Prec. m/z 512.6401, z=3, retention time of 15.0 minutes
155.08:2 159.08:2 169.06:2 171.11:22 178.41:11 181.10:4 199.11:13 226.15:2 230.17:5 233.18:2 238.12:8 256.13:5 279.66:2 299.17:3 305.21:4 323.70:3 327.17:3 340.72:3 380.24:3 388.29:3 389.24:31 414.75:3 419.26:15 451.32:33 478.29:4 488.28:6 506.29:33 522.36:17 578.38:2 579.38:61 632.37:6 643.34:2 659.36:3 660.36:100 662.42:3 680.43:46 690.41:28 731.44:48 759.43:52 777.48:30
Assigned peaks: internal PG 155.08; internal TG 159.08; internal PT-28 171.11; internal PT-18 181.10; internal PT 199.11; internal PTG-18 238.12; internal PTG 256.13; cleaved tag 305.21; internal PTGA 327.17; y4^2+ 340.72; y5-18^2+ 380.24; y5^2+ 389.24; b1 419.26; y1 451.32; a2 478.29; b2-18 488.28; b2 506.29; y2 522.36; y3 579.38; a4 632.37; b4-17 643.34; b4 660.36; y4-18 662.42; y4 680.43; a5 731.44; b5 759.43; y5 777.48
Peptide: (tmtpro)-NSPGVPTGAK(tmtpro) [very high, 99%]
Elemental formula: C55[13C]14H116N14[15N]4O20 | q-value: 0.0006 | Protein: Golgin subfamily A member 2 (GOLGA2, Q08379) | Position in protein: 36-45 | Residues the ladder does not order: P3-G4

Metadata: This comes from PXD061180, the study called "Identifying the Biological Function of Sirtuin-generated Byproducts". Biological source: Homo sapiens. Recorded for this sample: strain: HCT116; material: cell lysate; extract: soluble fraction after 48-58 °C heat gradient; multiplexed treatments: water control, O-acetyl-ADP-ribose, ADP-ribose, nicotinamide, NAD, AMP (1 mM each). Protease for the digest: trypsin. Precursors were fragmented using HCD; instrument: Orbitrap Fusion Lumos.